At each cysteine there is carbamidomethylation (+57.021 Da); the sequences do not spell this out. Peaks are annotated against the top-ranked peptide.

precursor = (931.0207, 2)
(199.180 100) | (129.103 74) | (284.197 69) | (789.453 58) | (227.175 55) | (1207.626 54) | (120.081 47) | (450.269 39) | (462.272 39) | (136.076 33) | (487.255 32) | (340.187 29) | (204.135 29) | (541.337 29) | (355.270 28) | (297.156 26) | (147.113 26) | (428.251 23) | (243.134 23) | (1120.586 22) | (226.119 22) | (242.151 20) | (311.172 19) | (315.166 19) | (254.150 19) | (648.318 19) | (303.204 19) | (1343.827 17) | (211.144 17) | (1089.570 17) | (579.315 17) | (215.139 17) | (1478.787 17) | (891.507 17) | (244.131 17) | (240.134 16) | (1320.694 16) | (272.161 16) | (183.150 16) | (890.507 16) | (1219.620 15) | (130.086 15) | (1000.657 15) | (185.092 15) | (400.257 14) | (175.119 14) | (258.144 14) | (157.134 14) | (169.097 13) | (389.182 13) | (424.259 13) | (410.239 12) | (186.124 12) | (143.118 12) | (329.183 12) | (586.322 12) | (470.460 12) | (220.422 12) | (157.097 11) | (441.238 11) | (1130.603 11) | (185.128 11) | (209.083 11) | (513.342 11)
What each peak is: immonium F 120.08, y1-H2O 129.10, y1-NH3 130.09, y1 147.11, int. GV 157.10, int. AL-CO 157.13, int. PL-CO 183.15, int. AL 185.13, y2-H2O 186.12, a2 199.18, y2 204.14, int. PL 211.14, int. LE-CO 215.14, int. GVS-H2O 226.12, b2 227.18, int. VSA-H2O 240.13, int. LE 243.13, int. GVS 244.13, int. SAL-H2O 254.15, int. VSA 258.14, int. SAL 272.16, b3 284.20, y3 303.20, int. GVSA 315.17, int. PLE 340.19, int. ETPL 441.24, y4 450.27, int. PLEF 487.26, a6 513.34, b6 541.34, y5 579.32, int. PLEFV 586.32, y7 789.45, y8 890.51, y8 isotope 891.51, y10 1120.59, y11 1207.63, y12 1320.69, y14 1478.79
Possible peptides:
#1 LIGVSALSTETPLEFVGK (prob. 99%)
Formula: C85H141N19O27
Backbone bonds with an ion: 13 of 17
Precursor neutral mass: 1860.027 Da
Order not fixed by the main ion series: S5-A6, T9-E10, P12-L13

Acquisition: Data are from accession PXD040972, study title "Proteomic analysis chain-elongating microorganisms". Cell pellets lysed by bead beating in TEAB/NaDOC/B-PER, TCA precipitation, reduction, alkylation, trypsin digestion, HLB SPE; nanoLC C18 (EASY-nLC 1200) with Q Exactive Plus Orbitrap, DDA top 10, label-free quantification. Conditions of this sample: organism: Clostridium kluyveri-dominated enrichment culture; material: cell pellet; medium: mineral medium. The protease here was trypsin. Fragmentation | HCD.